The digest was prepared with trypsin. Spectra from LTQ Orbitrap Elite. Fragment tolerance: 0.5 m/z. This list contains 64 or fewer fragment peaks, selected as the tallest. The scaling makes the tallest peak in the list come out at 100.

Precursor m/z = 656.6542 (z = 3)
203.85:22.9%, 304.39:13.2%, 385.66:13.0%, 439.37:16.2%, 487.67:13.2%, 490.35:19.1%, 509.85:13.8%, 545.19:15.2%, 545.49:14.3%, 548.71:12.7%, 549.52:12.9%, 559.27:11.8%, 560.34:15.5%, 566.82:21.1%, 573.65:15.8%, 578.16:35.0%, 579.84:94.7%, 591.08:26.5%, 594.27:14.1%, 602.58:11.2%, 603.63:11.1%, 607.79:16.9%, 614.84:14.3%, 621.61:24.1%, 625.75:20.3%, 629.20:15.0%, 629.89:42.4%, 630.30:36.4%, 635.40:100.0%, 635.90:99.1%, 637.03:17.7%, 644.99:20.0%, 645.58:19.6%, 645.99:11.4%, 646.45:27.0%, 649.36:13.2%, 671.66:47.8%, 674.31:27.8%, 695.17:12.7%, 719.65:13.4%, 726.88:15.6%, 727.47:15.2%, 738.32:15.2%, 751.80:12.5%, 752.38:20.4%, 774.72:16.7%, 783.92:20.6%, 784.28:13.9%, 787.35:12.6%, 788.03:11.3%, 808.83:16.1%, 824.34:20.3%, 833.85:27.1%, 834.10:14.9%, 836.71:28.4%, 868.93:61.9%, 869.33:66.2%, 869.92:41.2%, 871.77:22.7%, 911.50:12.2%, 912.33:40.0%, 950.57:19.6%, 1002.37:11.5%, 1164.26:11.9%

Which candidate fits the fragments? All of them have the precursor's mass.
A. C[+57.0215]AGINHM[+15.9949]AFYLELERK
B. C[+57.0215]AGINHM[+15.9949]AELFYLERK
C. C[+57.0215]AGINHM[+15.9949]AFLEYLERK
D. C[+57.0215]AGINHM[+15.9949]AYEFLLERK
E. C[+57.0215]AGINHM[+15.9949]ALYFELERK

A (C[+57.0215]AGINHM[+15.9949]AFYLELERK). Matched b and y ions by option: 13 for A, 9 for B, 11 for C, 8 for D and 9 for E.

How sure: high
Interpreted peaks:
mz,ion
509.85,b9++
545.19,y4+
549.52,y8++
579.84,y14+++
635.40,b6-H2O+
674.31,y5+
726.88,y11++
783.92,y12++
787.35,y6+
833.85,b14++
869.33,y14++
911.50,b15++
950.57,y7+